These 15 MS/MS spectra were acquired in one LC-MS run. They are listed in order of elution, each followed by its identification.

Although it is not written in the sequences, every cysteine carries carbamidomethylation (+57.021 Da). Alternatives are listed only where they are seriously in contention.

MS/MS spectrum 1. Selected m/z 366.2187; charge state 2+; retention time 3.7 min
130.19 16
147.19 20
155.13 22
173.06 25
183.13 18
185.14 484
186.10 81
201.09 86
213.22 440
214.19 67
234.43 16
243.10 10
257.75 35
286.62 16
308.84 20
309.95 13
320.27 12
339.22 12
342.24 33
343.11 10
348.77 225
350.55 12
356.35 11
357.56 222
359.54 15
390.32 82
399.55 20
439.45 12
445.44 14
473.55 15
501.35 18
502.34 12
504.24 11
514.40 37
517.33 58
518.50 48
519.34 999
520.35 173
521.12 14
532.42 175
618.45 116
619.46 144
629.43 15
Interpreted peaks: a2+ 185.14; b2+ 213.22; b3+ 342.24; precursor-H2O++ 357.56; y4+ 390.32; y5+ 519.34; y5+ 13C 520.35; y6+ 618.45
Proposed sequence: IVEGVSK - confident, 99%

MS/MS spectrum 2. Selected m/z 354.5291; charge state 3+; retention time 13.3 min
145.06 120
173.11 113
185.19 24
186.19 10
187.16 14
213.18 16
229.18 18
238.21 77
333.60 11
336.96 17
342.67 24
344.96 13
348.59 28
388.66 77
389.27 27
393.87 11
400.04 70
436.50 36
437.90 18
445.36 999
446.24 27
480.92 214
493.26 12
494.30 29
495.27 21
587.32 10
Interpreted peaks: a2+ 145.06; b2+ 173.11; y4++ 238.21; precursor-H2O+++ 348.59; y6++ 388.66; y7++ 445.36; y8++ 480.92; b5+ 587.32
Proposed sequence: TALWDATRK - confident, 99%

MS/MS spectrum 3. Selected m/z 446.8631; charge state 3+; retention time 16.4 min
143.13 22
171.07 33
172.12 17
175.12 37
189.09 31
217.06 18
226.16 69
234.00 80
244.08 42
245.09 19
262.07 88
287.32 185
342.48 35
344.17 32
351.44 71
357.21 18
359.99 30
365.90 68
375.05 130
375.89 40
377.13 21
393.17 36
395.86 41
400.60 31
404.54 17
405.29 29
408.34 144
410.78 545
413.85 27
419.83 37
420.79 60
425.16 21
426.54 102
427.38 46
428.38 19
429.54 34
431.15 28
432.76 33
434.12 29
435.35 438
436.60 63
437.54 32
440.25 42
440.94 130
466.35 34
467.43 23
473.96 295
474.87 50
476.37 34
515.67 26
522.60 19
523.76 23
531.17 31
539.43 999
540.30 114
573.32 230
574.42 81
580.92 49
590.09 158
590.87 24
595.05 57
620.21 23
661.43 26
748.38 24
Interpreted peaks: y1+ 175.12; a2+ 234.00; b2-H2O+ 244.08; b2+ 262.07; y4++ 287.32; b3+ 393.17; y6++ 408.34; precursor-H2O+++ 440.94; y7++ 473.96; y3+ 476.37; y8++ 539.43; y4+ 573.32; y4+ 13C 574.42; y9++ 590.09
Proposed sequence: CTMMNKPWDR - confident, 99%

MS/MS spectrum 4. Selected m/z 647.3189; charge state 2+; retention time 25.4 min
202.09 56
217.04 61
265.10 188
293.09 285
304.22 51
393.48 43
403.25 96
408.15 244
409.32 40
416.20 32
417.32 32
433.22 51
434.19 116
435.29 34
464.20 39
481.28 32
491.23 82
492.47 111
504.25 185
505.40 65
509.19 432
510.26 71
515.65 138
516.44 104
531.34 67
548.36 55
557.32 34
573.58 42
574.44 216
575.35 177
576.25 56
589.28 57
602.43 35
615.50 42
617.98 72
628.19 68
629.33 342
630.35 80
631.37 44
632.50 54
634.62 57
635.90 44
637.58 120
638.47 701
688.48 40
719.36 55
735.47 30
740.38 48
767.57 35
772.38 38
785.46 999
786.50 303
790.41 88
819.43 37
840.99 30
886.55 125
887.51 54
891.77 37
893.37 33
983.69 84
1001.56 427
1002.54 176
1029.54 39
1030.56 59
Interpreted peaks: a2+ 265.10; b2+ 293.09; y2+ 304.22; y3+ 403.25; b3+ 408.15; b3+ 13C 409.32; a4+ 481.28; b4-H2O+ 491.23; y9-H2O++ 492.47; y4+ 504.25; y4+ 13C 505.40; b4+ 509.19; b4+ 13C 510.26; y5-H2O+ 557.32; y5+ 575.35; y5+ 13C 576.25; precursor-H2O++ 638.47; y6+ 688.48; b6+ 719.36; b7-H2O+ 772.38; y7+ 785.46; y7+ 13C 786.50; b7+ 790.41; y8+ 886.55; y8+ 13C 887.51; y9+ 1001.56; y9+ 13C 1002.54
Proposed sequence: YEDTPLATVER - confident, 99%

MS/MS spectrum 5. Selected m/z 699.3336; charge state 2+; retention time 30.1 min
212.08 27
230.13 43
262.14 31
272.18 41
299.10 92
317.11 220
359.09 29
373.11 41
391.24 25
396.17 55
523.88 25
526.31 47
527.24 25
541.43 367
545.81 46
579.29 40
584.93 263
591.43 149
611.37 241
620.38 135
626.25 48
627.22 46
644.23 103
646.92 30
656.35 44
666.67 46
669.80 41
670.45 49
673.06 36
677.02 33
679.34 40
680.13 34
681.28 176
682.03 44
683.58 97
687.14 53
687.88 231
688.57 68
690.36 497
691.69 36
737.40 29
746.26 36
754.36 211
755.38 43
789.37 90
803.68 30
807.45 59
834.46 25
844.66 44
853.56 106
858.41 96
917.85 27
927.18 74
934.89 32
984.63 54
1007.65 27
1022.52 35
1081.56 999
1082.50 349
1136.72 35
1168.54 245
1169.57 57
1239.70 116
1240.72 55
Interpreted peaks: b3-H2O+ 212.08; b3+ 230.13; y2+ 262.14; b4-H2O+ 299.10; b4+ 317.11; y3-H2O+ 373.11; y3+ 391.24; b5-H2O+ 396.17; y9++ 541.43; y10++ 584.93; y5+ 591.43; y11-H2O++ 611.37; y11++ 620.38; b7-H2O+ 626.25; b7+ 644.23; precursor-H2O++ 690.36; y6-NH3+ 737.40; y6+ 754.36; y6+ 13C 755.38; b8-H2O+ 789.37; b8+ 807.45; y7+ 853.56; y8+ 984.63; b10+ 1007.65; y9+ 1081.56; y9+ 13C 1082.50; b11+ 1136.72; y10+ 1168.54; y10+ 13C 1169.57; y11+ 1239.70; y11+ 13C 1240.72
Proposed sequence: SAASPMVYSLEDK - confident, 99%

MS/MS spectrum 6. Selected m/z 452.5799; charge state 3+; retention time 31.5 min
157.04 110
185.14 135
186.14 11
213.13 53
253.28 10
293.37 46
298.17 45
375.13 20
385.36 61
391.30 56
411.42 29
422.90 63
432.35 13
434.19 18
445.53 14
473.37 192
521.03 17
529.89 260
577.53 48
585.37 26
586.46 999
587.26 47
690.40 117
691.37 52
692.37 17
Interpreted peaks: y1-H2O+ or a2+ 157.04; b2+ 185.14; b3+ 298.17; y9+++ 391.30; b4+ 411.42; y6++ 422.90; y7++ 473.37; y8++ 529.89; y9-H2O++ 577.53; y9++ 586.46
Proposed sequence: ALLLTPFCHQR - probable, 90%

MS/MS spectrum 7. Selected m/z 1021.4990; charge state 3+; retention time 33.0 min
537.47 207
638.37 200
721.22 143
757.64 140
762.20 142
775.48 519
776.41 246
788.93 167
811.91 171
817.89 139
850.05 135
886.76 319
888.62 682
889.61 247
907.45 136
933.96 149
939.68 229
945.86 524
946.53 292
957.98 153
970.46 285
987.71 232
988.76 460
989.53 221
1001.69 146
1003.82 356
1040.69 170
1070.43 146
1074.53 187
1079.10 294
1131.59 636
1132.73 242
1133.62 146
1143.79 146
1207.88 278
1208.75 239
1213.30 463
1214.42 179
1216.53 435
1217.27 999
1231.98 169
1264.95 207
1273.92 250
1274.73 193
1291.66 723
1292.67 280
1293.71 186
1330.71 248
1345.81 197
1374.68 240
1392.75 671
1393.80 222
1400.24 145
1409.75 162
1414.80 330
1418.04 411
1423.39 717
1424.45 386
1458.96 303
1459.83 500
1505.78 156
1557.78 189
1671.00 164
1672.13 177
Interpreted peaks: y5+ 537.47; y6+ 638.37; y7+ 775.48; y7+ 13C 776.41; y15++ 788.93; y16++ 817.89; y25+++ 850.05; b18++ 886.76; y8+ 888.62; y8+ 13C 889.61; y28+++ 945.86; y9+ 987.71; y29+++ 988.76; y21++ or b10+ 1040.69; y10+ 1074.53; b22-H2O++ 1079.10; y11+ 1131.59; y11+ 13C 1132.73; b24++ 1213.30; y24++ 1216.53; y12+ 1291.66; y12+ 13C 1292.67; y13-H2O+ 1374.68; y13+ 1392.75; y13+ 13C 1393.80; y28++ 1418.04; b28++ 1423.39; b29++ 1458.96; y14+ 1505.78; b16+ 1557.78
Proposed sequence: VEGTEDPVRGNSSTGALTCGSVLHTYGVAK - confident, 99%

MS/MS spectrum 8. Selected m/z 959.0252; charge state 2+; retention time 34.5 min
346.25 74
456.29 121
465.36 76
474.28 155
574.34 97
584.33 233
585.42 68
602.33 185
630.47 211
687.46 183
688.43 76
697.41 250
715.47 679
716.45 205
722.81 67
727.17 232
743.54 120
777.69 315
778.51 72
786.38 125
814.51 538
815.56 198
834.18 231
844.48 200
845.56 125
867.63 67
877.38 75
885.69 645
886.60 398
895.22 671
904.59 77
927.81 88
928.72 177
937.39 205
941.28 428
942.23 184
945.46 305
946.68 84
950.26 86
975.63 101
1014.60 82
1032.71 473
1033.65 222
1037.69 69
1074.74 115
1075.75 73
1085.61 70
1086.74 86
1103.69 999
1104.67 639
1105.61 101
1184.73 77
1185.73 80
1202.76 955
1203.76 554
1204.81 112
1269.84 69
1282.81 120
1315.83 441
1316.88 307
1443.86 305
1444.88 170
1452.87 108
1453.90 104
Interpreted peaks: b3-H2O+ 346.25; y4-H2O+ 456.29; b4+ 465.36; y4+ 474.28; a5+ 574.34; b5-H2O+ 584.33; b5-H2O+ 13C 585.42; b5+ 602.33; y5+ 630.47; a6+ 687.46; b6-H2O+ 697.41; b6+ 715.47; b6+ 13C 716.45; y13++ 727.17; y6+ 743.54; y14++ 777.69; b7+ 814.51; b7+ 13C 815.56; y15++ 834.18; y7+ 844.48; y7+ 13C 845.56; b8-H2O+ 867.63; b8+ 885.69; b8+ 13C 886.60; y8+ 945.46; precursor-H2O++ 950.26; y9-H2O+ 1014.60; y9+ 1032.71; y9+ 13C 1033.65; y10-H2O+ 1085.61; y10-NH3+ 1086.74; y10+ 1103.69; y10+ 13C 1104.67; y11-H2O+ 1184.73; y11-NH3+ 1185.73; y11+ 1202.76; y11+ 13C 1203.76; b12-H2O+ 1269.84; y12+ 1315.83; y12+ 13C 1316.88; b13+ 1443.86; b13+ 13C 1444.88; y13+ 1452.87; y13+ 13C 1453.90
Proposed sequence: SYLTHLVASTTLRPTEK - confident, 99%

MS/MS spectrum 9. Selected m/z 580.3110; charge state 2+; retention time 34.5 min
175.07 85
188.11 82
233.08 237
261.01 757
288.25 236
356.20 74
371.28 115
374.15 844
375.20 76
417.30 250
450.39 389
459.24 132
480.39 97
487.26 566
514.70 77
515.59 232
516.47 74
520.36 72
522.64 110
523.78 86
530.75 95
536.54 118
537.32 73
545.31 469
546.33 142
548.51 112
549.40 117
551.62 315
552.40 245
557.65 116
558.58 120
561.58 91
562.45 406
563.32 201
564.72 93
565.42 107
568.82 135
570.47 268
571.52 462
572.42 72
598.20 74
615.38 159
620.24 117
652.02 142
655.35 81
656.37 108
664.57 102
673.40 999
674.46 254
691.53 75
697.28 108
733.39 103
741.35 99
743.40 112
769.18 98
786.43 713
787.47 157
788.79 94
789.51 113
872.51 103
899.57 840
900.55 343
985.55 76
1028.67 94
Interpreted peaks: y1+ 175.07; a2+ 233.08; b2+ 261.01; y2+ 288.25; b3-H2O+ 356.20; b3+ 374.15; b3+ 13C 375.20; y3+ 417.30; y7++ 450.39; a4+ 459.24; b4+ 487.26; y8++ 514.70; y4+ 545.31; y4+ 13C 546.33; precursor-H2O++ 571.52; b5-NH3+ 598.20; b5+ 615.38; y5-H2O+ 655.35; y5-NH3+ 656.37; y5+ 673.40; y5+ 13C 674.46; b6+ 743.40; y6+ 786.43; y6+ 13C 787.47; b7+ 872.51; y7+ 899.57; y7+ 13C 900.55; b8+ 985.55; y8+ 1028.67
Proposed sequence: MELLQQELR - confident, 99%

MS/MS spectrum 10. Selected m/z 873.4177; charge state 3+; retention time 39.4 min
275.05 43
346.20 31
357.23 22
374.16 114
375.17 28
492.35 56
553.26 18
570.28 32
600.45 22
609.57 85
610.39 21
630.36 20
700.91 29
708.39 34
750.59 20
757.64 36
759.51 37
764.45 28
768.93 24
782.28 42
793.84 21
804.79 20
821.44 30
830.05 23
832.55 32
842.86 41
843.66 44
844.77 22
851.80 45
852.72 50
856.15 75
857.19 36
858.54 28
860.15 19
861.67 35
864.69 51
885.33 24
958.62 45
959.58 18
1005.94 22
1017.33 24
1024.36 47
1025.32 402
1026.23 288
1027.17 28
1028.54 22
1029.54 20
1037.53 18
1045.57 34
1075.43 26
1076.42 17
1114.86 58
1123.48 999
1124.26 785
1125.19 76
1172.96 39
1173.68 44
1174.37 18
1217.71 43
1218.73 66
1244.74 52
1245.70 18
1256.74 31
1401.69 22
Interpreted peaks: b2+ 275.05; a3+ 346.20; b3+ 374.16; y8++ 492.35; b5+ 570.28; y10++ or y5+ 609.57; y18++ 1025.32; b11+ or y20++ 1123.48; y10+ 1217.71; b13+ 1401.69
Proposed sequence: CNVPVPGATNIYDPHTSWPHVEK - probable, 90%

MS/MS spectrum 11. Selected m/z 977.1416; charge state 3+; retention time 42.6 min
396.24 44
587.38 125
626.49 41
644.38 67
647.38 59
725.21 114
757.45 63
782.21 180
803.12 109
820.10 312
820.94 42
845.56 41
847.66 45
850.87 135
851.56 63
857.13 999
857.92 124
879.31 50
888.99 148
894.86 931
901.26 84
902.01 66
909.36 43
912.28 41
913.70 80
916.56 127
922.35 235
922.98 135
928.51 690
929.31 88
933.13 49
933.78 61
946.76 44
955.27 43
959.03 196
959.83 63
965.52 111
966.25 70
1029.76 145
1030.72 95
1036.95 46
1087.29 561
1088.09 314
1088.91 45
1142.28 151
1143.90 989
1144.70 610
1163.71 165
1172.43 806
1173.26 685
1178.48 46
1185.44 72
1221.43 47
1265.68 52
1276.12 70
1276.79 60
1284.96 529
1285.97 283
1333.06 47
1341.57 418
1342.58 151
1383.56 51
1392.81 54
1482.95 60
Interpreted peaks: y5+ 587.38; y6+ 644.38; b6+ 647.38; b13++ or b20+++ 725.21; y7+ 757.45; b14++ 803.12; b15++ 851.56; b24+++ 857.13; b25+++ 894.86; b16++ 901.26; b8+ 912.28; b26+++ 928.51; b19++ 1029.76; b20++ 1087.29; y21++ 1142.28; b21++ 1143.90; b10+ or b22-NH3++ 1163.71; b22++ 1172.43; b24++ 1284.96; b25++ 1341.57
Proposed sequence: DGEVFVHQNHDAVRPVDAADLGPQLTE - confident, 99%

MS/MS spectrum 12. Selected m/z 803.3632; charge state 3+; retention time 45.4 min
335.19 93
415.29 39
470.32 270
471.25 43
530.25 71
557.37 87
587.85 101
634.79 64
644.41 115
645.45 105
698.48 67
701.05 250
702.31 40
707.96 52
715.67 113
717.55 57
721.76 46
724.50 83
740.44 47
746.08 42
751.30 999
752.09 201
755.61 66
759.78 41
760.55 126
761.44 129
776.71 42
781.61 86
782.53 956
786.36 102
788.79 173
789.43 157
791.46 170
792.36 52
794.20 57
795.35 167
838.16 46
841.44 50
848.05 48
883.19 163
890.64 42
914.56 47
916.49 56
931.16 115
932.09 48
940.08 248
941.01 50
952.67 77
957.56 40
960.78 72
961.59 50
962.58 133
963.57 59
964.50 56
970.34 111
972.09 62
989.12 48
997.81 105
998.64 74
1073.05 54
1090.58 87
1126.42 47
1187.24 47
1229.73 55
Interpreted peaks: b3+ 415.29; y4+ 470.32; y4+ 13C 471.25; b4+ 530.25; y5+ 557.37; y6+ 644.41; b15-H2O++ 781.61; b17++ or y18-NH3++ 883.19; y9+ 916.49; y19-H2O++ 931.16; y19++ 940.08; b8+ 962.58; b8+ 13C 963.57; b19++ 970.34; y20++ 997.81; y21++ 1090.58
Proposed sequence: DLWDPATYGSSNANSNASSPPTR - probable, 90%

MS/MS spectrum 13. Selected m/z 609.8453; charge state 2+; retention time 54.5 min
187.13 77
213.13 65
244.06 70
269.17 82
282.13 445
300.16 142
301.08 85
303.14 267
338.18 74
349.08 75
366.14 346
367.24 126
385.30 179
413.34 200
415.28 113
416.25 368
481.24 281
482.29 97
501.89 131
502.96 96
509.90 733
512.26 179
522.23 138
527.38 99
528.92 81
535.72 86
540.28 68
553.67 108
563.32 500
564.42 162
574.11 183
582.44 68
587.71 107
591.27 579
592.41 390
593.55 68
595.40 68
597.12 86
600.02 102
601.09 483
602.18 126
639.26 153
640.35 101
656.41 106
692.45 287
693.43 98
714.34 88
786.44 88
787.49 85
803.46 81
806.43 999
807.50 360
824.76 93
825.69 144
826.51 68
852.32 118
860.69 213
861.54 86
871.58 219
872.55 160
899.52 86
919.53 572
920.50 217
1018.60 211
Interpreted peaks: b3-H2O+ 282.13; b3+ 300.16; y2+ 303.14; a4+ 385.30; b4+ 413.34; y3+ 416.25; y8++ 509.90; b5+ 527.38; y4+ 563.32; y4+ 13C 564.42; precursor-H2O++ 601.09; b6-NH3+ 639.26; b6+ 656.41; y5+ 692.45; y5+ 13C 693.43; b7-NH3+ 786.44; b7+ 803.46; y6+ 806.43; y6+ 13C 807.50; b8-NH3+ 899.52; y7+ 919.53; y7+ 13C 920.50; y8+ 1018.60
Proposed sequence: LSVLNEFLQR - confident, 99%

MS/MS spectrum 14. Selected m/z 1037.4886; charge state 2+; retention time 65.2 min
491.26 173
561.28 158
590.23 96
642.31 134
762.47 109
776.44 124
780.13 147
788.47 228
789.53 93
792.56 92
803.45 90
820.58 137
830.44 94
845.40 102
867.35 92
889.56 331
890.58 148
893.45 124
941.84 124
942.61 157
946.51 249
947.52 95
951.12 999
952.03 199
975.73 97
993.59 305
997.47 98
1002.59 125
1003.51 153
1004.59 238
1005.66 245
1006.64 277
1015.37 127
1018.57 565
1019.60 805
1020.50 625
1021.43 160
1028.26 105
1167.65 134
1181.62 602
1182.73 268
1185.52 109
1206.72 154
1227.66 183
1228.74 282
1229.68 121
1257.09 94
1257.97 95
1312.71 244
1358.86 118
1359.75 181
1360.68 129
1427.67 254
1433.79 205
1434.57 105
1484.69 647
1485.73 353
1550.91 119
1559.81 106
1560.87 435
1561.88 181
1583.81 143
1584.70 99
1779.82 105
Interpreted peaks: b4+ 491.26; y5+ 561.28; b5+ 590.23; b7+ 762.47; y7+ 788.47; y7+ 13C 789.53; y14++ 792.56; y8+ 889.56; y8+ 13C 890.58; b8+ 893.45; y9+ 1018.57; y10+ 1181.62; y10+ 13C 1182.73; b10+ 1185.52; y11+ 1312.71; y12+ 1427.67; y13+ 1484.69; y13+ 13C 1485.73; y14+ 1583.81; y14+ 13C 1584.70
Proposed sequence: FVDEVGDMYETNIDSVLK - confident, 99%

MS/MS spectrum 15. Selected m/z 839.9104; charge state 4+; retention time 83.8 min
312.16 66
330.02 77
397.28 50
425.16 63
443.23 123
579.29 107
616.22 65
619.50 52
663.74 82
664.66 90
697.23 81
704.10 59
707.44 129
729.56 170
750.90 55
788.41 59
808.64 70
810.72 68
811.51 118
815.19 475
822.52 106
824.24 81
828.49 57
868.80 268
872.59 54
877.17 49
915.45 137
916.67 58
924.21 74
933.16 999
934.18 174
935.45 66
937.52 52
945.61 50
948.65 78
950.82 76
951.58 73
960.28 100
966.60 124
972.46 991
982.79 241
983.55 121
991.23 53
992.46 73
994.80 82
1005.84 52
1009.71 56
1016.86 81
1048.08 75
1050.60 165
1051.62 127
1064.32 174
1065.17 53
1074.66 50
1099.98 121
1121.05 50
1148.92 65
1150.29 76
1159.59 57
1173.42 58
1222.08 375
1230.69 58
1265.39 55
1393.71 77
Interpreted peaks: b3-H2O+ 312.16; b3+ 330.02; b4-H2O+ 425.16; b4+ 443.23; y16+++ 579.29; y13++ 663.74; y14++ 729.56; y22+++ 815.19; b8+ 828.49; y16++ or b16++ 868.80; b9+ 915.45; y17++ 933.16; y27+++ 972.46; y18++ 982.79; y19++ 1064.32; y20++ 1099.98; b11+ 1159.59; y22++ 1222.08; b12+ 1230.69; y23++ 1265.39; b13+ 1393.71
Proposed sequence: ESLLPNSSSPFAYVEDYMGTNLVFGSPVHAK - probable, 90%

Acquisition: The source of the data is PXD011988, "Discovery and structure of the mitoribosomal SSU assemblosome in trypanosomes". The sample originates from Trypanosoma brucei brucei TREU927. Affinity-purified small subunit assembly intermediate of the Trypanosoma brucei mitochondrial ribosome was analysed by LC-MS/MS to inventory mitoribosomal proteins and maturation factors. The inventory supported a cryo-EM structure. No comparison groups are designed. Reduction (TCEP), alkylation (iodoacetamide), Lys-C and trypsin digestion, Sep-Pak tC18 cleanup; LC-MS/MS on LTQ Orbitrap Elite, 120,000 resolution MS1, ion trap fragmentation. Recorded for this sample: strain: TREU927; material: affinity-purified mitoribosomal small subunit assembly intermediate. Digestion: trypsin. The data come from LTQ Orbitrap Elite. MS2 resolution: low (0.5 m/z tolerance).